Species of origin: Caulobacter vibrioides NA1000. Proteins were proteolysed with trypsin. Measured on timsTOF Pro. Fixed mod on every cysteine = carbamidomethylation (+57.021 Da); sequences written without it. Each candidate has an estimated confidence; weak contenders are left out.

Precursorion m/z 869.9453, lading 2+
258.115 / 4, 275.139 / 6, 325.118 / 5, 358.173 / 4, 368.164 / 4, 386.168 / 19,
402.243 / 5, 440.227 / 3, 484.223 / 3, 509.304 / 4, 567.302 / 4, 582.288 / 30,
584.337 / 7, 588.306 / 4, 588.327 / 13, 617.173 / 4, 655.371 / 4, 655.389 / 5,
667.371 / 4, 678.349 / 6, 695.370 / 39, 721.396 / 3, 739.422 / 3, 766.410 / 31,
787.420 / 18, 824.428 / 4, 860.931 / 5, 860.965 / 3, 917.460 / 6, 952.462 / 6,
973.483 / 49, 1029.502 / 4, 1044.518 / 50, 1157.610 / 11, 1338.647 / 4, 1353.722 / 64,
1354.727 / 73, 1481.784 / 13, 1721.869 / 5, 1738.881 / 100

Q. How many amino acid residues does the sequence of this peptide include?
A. 16 residues.

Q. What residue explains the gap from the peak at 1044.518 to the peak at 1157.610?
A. Gap of 113.092 observed, consistent with residue mass 113.084 for leucine or isoleucine (L/I).

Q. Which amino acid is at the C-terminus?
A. That is arginine (R).

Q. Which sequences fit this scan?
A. ADAQPVLAGQ(+0.98)AQWLNR (0.95)

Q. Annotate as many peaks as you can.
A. precursor 1738.881; y12 13C 1354.727; y12 1353.722; y9 1044.518; y8 973.483; b7 695.370; b8 766.410; b6 582.288; b4 386.168; y6 787.420; y13 1481.784; y4 588.327; y10 1157.610; b10 952.462; b7-17 678.349; precursor-18^2 860.931; y3 402.243; a4 358.173

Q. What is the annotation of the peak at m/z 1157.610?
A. m/z 1157.610 represents y10, namely the last 10 residues (LAGQAQWLNR), charge 1+.

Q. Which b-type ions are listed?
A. b4, b6, b7, b8 and b10.

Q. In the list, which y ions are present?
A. y3, y4, y6, y8, y9, y10, y12 and y13.

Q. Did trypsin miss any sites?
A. No missed cleavages.